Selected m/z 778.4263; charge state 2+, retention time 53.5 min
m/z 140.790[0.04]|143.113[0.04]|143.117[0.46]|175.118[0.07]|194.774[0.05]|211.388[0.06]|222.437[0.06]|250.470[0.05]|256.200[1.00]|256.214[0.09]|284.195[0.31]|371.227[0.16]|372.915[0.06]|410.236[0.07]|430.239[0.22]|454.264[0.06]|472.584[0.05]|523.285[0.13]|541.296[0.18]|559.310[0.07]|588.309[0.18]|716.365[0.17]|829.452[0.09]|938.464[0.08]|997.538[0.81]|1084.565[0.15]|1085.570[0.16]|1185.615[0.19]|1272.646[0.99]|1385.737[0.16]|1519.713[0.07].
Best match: (cam)-LLSTSPALQGTPASR, 0.80
Peak identities: 143.117 (a1) | 175.118 (y1) | 256.200 (a2) | 284.195 (b2) | 371.227 (b3) | 410.236 (PALQ internal) | 430.239 (y4) | 454.264 (b4-H2O) | 541.296 (b5-H2O) | 559.310 (b5) | 588.309 (y6) | 716.365 (y7) | 829.452 (y8) | 997.538 (y10) | 1084.565 (y11) | 1085.570 (y11 isotope) | 1185.615 (y12) | 1272.646 (y13) | 1385.737 (y14)

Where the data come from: The sample was sourced from Homo sapiens. Digestion of the proteins employed trypsin. Instrument: Orbitrap Fusion Lumos, HCD.